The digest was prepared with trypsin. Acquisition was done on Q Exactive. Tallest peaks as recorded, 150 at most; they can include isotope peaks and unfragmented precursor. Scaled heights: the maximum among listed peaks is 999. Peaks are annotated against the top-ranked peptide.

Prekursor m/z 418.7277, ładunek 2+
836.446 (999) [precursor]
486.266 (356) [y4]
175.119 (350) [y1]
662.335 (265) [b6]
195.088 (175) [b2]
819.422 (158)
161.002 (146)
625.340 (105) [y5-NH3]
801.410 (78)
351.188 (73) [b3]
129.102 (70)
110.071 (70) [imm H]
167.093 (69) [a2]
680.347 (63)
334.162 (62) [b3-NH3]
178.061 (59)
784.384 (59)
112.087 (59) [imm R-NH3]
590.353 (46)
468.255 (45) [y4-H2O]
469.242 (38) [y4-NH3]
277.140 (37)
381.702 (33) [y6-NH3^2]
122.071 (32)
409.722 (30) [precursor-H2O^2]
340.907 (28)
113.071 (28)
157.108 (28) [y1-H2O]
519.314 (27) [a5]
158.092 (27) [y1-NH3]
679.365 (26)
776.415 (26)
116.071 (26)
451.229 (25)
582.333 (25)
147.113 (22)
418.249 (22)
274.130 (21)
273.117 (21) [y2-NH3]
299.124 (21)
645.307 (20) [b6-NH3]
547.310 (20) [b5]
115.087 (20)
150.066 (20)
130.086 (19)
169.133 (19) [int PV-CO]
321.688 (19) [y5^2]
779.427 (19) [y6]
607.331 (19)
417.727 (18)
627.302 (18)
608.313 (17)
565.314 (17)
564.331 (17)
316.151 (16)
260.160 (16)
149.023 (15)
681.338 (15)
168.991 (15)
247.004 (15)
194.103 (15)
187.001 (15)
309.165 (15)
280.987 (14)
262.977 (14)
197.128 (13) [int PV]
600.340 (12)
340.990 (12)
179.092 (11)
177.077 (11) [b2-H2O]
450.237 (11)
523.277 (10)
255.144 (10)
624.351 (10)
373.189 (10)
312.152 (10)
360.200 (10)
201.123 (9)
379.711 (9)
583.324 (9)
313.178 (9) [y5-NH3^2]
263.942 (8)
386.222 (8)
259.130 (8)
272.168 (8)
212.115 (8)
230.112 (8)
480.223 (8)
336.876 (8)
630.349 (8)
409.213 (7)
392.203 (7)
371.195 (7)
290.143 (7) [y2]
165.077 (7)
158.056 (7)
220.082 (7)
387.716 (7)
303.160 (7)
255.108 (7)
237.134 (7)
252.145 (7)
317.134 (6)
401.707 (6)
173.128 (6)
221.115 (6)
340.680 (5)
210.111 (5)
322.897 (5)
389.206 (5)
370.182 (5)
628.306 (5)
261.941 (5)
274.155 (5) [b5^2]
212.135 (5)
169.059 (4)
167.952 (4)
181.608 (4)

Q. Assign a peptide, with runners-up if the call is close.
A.
1. GHRPVDR, 0.99

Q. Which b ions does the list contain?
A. b2, b3, b5 and b6.